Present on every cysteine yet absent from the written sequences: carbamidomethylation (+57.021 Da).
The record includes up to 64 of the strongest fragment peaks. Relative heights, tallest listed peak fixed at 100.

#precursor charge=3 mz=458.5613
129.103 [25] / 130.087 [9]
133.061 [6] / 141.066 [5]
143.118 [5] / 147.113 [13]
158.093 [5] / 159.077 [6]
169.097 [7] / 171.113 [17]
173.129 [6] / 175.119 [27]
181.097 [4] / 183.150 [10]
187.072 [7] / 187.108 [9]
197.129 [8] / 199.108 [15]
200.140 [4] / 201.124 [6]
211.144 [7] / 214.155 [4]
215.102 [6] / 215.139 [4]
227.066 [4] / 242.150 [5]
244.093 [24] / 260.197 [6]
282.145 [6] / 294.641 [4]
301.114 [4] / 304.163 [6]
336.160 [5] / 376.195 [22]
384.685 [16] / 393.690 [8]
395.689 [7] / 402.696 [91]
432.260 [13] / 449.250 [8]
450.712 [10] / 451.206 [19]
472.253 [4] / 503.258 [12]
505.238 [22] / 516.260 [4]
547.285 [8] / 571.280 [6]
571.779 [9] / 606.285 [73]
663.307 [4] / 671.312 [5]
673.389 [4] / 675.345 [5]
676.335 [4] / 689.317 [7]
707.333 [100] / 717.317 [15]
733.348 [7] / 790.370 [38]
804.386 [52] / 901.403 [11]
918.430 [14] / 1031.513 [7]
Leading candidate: VDQLQGGEDKER, 99%
Mods: none; Formula: C55H92N18O23; Calculated mass: 1372.6583 Da; Precursor error: +2.8 ppm; Explained intensity: 26%; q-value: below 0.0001; Order taken from the database: V1-D2, G7-E8
Fragment ions: 175.119: y1+ | 304.163: y2+ | 432.260: y3+ | 547.285: y4+ | 733.348: y6+ | 790.370: y7+ | 395.689: y7++ | 918.430: y8+ | 1031.513: y9+ | 516.260: y9++ | 215.102: b2+ | 158.093: y1-NH3+ | 901.403: y8-NH3+ | 450.712: y8-H2O++ | 451.206: y8-NH3++ | 571.280: y10-H2O++ | 571.779: y10-NH3++ | 187.108: a2+ | 244.093: internal-GGE
Likely interfering peptide: IPTTESGGR (2+, m/z 459.24): 211.144: b2+ | 376.195: y4+ | 505.238: y5+ | 606.285: y6+ | 707.333: y7+ | 804.386: y8+

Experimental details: The biological source of the sample is Moorella thermoacetica ATCC 39073. The sample: strain: ATCC 39073. The peptides result from digestion with trypsin. Spectra from Orbitrap Fusion Lumos, fragmentation method HCD.